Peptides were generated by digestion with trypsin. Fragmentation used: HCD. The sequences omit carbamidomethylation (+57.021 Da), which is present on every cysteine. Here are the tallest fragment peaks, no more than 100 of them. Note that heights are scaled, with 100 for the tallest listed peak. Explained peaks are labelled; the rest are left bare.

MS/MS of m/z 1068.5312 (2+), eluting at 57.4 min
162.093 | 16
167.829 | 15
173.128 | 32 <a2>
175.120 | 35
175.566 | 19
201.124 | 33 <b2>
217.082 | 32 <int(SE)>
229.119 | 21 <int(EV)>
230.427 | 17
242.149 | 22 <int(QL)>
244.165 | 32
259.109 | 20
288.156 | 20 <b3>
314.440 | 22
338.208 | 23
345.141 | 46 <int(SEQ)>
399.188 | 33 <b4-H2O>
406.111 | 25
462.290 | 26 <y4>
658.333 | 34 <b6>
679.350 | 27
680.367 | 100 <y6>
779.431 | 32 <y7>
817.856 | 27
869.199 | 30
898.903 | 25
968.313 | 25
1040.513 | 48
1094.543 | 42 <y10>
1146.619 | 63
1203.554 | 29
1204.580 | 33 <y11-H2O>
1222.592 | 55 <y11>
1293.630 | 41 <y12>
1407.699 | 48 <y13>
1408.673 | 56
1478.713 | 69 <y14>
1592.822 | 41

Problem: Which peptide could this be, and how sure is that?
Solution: SLSEQLANAQDAEVSMTTLK [high, 99%]